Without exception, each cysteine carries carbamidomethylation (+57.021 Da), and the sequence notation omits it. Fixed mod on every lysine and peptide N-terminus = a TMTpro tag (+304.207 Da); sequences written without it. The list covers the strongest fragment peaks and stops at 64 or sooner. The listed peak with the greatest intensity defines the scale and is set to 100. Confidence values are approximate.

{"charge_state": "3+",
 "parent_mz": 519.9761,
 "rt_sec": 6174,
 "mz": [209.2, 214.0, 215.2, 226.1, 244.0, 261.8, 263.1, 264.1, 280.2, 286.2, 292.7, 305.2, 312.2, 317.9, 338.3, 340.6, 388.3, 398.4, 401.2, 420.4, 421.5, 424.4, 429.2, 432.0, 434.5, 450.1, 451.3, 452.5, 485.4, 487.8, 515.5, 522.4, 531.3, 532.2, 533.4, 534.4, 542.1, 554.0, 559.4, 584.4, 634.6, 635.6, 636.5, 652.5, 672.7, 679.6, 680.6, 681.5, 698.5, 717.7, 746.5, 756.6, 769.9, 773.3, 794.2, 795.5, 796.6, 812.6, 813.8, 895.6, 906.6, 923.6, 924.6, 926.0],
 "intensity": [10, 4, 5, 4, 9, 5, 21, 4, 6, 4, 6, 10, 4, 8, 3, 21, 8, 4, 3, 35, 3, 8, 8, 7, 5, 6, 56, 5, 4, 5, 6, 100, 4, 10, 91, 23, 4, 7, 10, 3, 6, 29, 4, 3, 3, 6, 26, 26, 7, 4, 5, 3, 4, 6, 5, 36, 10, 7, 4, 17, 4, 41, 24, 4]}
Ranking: {"DIFDQLAK": "99%"}
PTMs: only the fixed ones | Molecular formula: C59[13C]14H118N12[15N]4O20 | Calculated monoisotopic mass: 1556.9059 Da | Precursor mass error: +0.3 ppm | Share of listed intensity explained: 59% | Species: Homo sapiens | Precursor neutral mass: 1556.906 Da | Order not fixed by the main ion series: none
Annotated peaks:
* 420.4 = b_1
* 421.5 = b_1 iso1
* 451.3 = y_1
* 515.5 = b_2-H2O
* 522.4 = y_2
* 533.4 = b_2
* 534.4 = b_2 iso1
* 635.6 = y_3
* 636.5 = y_3 iso1
* 652.5 = a_3
* 680.6 = b_3
* 795.5 = b_4
* 796.6 = b_4 iso1
* 923.6 = b_5
* 924.6 = b_5 iso1

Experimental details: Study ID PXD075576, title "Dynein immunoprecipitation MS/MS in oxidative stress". The sample analysed here came from Homo sapiens. The protein sample was treated with trypsin for digestion. The fragmentation method was HCD, and the measurements were made on Orbitrap Eclipse. The fragment scans are low resolution (about ±0.5 m/z).